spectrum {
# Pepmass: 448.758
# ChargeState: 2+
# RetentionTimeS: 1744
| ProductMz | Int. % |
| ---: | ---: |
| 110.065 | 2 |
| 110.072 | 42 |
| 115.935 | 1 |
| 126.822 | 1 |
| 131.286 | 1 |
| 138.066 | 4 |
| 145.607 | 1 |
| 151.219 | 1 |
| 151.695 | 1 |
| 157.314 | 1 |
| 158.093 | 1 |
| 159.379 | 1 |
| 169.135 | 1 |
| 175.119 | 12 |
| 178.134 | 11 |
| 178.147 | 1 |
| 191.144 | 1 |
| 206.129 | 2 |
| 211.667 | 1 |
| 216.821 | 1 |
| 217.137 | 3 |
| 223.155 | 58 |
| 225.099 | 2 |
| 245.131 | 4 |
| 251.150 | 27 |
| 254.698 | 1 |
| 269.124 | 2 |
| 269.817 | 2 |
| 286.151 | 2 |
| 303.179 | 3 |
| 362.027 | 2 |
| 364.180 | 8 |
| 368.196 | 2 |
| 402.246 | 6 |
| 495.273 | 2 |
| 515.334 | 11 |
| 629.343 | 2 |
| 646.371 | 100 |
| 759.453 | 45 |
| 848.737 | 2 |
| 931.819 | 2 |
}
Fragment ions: 175.119 [y(1)] | 303.179 [y(2)] | 402.246 [y(3)] | 515.334 [y(4)] | 646.371 [y(5)] | 759.453 [y(6)] | 251.150 [b(2)] | 495.273 [b(4)] | 158.093 [y(1)-NH3] | 286.151 [y(2)-NH3] | 629.343 [y(5)-NH3] | 364.180 [b(3)-H2O] | 223.155 [a(2)] | 217.137 [internal IM-CO] | 245.131 [internal IM] | 110.072 [imm. H]
Candidate sequences:
1. HIMLVQR | 90%
Mods: none
Elemental formula: C39H69N13O9S
Backbone bonds with an ion: 6 of 6
Source protein: N-terminal EF-hand calcium-binding protein 1 (NECAB1, Q8N987)
Protein positions: 250-256
Species: Homo sapiens

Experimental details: Sample species: Homo sapiens. The experiment used HCD for fragmentation.